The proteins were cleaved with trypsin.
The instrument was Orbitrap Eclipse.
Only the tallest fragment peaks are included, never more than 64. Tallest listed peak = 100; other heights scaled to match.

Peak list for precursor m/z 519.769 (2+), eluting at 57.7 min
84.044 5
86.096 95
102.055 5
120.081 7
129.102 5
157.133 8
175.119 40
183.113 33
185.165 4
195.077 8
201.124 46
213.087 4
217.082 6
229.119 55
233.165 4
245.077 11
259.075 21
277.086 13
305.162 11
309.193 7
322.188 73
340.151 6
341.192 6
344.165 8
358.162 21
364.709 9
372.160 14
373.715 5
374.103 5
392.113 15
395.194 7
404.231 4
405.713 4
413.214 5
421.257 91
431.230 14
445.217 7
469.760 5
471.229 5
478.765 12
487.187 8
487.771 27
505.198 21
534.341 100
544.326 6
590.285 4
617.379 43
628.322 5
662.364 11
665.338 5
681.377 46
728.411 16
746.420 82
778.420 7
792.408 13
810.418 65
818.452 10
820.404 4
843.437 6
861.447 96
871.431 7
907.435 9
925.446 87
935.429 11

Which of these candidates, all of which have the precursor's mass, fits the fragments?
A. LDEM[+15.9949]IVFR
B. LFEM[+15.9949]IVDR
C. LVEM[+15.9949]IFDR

Candidate A: LDEM[+15.9949]IVFR.

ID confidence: firm
Interpreted peaks: y4 (534.341), y7-CH4SO (861.447), immonium L/I (86.096), y3 (421.257), y7 (925.446), y6-CH4SO (746.420), y2 (322.188), y6 (810.418), b2 (229.119), y5 (681.377), a2 (201.124), y5-CH4SO (617.379), y1 (175.119), p-CH4SO^2 (487.771), b4 (505.198), b3 (358.162), internal EM[+15.9949]-H2O (259.075), internal DEM[+15.9949] (392.113), internal EM[+15.9949] (277.086), y6-H2O (792.408), internal DE (245.077), y2-NH3 (305.162), y7-H2O (907.435), b4-H2O (487.187), y5-CH4SO^2 (309.193), immonium F (120.081), internal DE-CO (217.082), y5^2 (341.192), b3-H2O (340.151), y6-CH4SO^2 (373.715), immonium E (102.055), internal DEM[+15.9949]-H2O (374.103), immonium E-H2O (84.044), y3-NH3 (404.231), y6^2 (405.713)